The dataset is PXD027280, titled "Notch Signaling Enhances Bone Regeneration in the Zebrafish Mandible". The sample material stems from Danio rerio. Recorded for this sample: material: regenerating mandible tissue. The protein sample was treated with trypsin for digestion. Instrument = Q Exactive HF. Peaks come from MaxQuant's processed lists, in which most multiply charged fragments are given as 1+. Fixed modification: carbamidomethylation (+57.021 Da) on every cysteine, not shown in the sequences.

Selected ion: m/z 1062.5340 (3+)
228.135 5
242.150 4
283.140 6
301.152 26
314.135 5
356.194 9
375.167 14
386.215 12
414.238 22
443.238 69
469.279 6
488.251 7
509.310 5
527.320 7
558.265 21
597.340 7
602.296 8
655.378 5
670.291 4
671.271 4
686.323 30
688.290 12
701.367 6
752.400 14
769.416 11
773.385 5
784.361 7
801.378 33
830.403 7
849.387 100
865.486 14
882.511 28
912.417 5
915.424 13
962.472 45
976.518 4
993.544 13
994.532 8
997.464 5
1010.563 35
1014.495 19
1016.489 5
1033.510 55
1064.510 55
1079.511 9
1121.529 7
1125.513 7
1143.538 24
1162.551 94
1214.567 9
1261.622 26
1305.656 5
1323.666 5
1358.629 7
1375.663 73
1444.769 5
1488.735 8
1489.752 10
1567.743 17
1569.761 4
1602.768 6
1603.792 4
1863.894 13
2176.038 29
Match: NSVILQNLQPDTPYNINVEAIYQDGPGGR (99%)
Theoretical neutral mass: 3184.5789 Da; Error: +0.4 ppm; Backbone bonds with an ion: 18 of 28; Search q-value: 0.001; Protein: Collagen alpha-1(XII) chain (col12a1a, A0AB32TBL0); Residues whose order the peaks leave open: N1-V3, P10-N15, P26-R29
Peaks accounted for: 386.215 y4 | 443.238 y5 | 558.265 y6 | 686.323 y7 | 849.387 y8 | 962.472 y9 | 1033.510 y10 | 1162.551 y11 | 1261.622 y12 | 1375.663 y13 | 1488.735 y14 | 2176.038 y20 | 301.152 b3 | 414.238 b4 | 527.320 b5 | 655.378 b6 | 769.416 b7 | 882.511 b8 | 1010.563 b9 | 1016.489 y10-NH3 | 1358.629 y13-NH3 | 1079.511 y20-H2O++ | 1143.538 y21-H2O++ | 283.140 b3-H2O | 509.310 b5-H2O | 752.400 b7-NH3 | 865.486 b8-NH3 | 993.544 b9-NH3 | 228.135 internal-NL | 242.150 internal-LQ | 314.135 internal-PDT | 356.194 internal-LQN | 375.167 internal-PYN | 469.279 internal-ILQN | 488.251 internal-PYNI | 602.296 internal-PYNIN | 701.367 internal-PYNINV